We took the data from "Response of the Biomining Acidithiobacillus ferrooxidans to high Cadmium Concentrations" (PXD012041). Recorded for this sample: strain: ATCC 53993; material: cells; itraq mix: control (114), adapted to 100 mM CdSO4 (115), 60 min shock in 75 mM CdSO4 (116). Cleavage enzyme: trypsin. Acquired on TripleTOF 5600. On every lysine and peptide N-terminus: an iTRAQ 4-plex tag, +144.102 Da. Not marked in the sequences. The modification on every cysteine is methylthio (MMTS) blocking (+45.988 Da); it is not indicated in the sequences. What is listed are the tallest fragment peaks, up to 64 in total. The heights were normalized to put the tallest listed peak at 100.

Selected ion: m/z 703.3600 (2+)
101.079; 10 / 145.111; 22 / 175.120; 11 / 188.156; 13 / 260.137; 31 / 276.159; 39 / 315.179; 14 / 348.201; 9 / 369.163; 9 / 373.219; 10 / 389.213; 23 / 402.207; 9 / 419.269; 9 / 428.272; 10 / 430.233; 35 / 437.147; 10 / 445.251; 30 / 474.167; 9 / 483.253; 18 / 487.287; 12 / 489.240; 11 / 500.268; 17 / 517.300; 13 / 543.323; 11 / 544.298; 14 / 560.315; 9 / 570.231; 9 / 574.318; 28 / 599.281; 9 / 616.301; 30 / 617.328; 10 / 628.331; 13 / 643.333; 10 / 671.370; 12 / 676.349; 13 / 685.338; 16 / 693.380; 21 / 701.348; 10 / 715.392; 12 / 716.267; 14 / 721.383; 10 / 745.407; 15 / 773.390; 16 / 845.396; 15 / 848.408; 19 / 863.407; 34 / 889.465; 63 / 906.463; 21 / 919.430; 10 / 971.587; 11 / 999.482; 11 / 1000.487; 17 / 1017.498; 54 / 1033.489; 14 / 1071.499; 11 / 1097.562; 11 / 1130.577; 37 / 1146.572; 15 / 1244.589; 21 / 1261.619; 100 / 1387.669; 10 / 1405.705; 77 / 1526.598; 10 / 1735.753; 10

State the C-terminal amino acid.
Arginine (R).

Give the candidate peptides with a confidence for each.
MLQGFGQPVER 99%

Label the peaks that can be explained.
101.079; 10 n/a / 145.111; 22 whole tag / 175.120; 11 y1 / 188.156; 13 n/a / 260.137; 31 n/a / 276.159; 39 n/a / 315.179; 14 n/a / 348.201; 9 n/a / 369.163; 9 n/a / 373.219; 10 n/a / 389.213; 23 n/a / 402.207; 9 n/a / 419.269; 9 n/a / 428.272; 10 n/a / 430.233; 35 n/a / 437.147; 10 n/a / 445.251; 30 n/a / 474.167; 9 n/a / 483.253; 18 y4-NH3 / 487.287; 12 n/a / 489.240; 11 n/a / 500.268; 17 b3-NH3 / 517.300; 13 b3 / 543.323; 11 n/a / 544.298; 14 n/a / 560.315; 9 n/a / 570.231; 9 n/a / 574.318; 28 b4 / 599.281; 9 n/a / 616.301; 30 n/a / 617.328; 10 n/a / 628.331; 13 y5 / 643.333; 10 n/a / 671.370; 12 n/a / 676.349; 13 n/a / 685.338; 16 n/a / 693.380; 21 n/a / 701.348; 10 n/a / 715.392; 12 n/a / 716.267; 14 n/a / 721.383; 10 b5 / 745.407; 15 n/a / 773.390; 16 n/a / 845.396; 15 n/a / 848.408; 19 n/a / 863.407; 34 n/a / 889.465; 63 y8 / 906.463; 21 b7 / 919.430; 10 n/a / 971.587; 11 n/a / 999.482; 11 y9-H2O / 1000.487; 17 y9-NH3 / 1017.498; 54 y9 / 1033.489; 14 n/a / 1071.499; 11 n/a / 1097.562; 11 n/a / 1130.577; 37 y10 / 1146.572; 15 n/a / 1244.589; 21 n/a / 1261.619; 100 n/a / 1387.669; 10 n/a / 1405.705; 77 n/a / 1526.598; 10 n/a / 1735.753; 10 n/a